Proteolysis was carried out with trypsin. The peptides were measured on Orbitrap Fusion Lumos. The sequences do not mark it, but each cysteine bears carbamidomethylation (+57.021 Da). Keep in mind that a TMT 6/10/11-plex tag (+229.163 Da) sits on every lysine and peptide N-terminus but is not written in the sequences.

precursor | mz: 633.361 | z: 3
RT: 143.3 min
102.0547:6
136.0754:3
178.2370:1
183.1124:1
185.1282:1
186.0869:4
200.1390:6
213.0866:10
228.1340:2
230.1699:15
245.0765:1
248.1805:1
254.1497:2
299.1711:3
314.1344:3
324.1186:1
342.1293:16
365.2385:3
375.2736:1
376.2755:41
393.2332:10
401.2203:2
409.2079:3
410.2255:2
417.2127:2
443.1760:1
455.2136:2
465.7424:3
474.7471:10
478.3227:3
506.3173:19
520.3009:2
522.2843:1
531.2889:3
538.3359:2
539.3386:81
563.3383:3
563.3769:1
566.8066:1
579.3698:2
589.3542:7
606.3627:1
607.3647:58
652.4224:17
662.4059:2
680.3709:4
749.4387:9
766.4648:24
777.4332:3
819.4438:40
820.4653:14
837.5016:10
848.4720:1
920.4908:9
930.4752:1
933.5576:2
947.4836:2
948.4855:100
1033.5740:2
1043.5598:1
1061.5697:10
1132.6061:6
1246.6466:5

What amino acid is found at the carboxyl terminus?
It is lysine (K).

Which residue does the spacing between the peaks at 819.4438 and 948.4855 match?
The observed gap, 129.0417, agrees with the residue mass of glutamate (E), 129.0426.

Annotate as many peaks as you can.
Imm-E 102.0547
Imm-Y 136.0754
internal LA 185.1282
internal AN 186.0869
internal NL-CO 200.1390
internal PD 213.0866
internal NL 228.1340
cleaved tag 230.1699
internal DE 245.0765
internal LAN 299.1711
internal TPD 314.1344
internal PDE-H2O 324.1186
internal PDE 342.1293
a(1) 365.2385
y(1) 376.2755
b(1) 393.2332
internal TPDE 443.1760
internal PDEL 455.2136
a(2) 478.3227
b(2) 506.3173
y(2) 539.3386
a(3) 579.3698
b(3)-H2O 589.3542
b(3) 607.3647
y(3) 652.4224
y(4)-NH3 749.4387
y(4) 766.4648
b(5) 819.4438
y(5) 837.5016
a(6) 920.4908
b(6)-H2O 930.4752
y(6)-NH3 933.5576
b(6) 948.4855
a(7) 1033.5740
b(7)-H2O 1043.5598
b(7) 1061.5697
b(8) 1132.6061
b(9) 1246.6466

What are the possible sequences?
YITPDELANLYK
How sure: 99%
Other candidates: nothing close

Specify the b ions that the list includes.
b1, b2, b3, b5, b6, b7, b8 and b9.

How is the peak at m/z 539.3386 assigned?
The signal at m/z 539.3386 corresponds to y(2), namely the last 2 residues (YK), charge 1+.

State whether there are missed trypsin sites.
No missed cleavages.

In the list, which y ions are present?
y1, y2, y3, y4 and y5.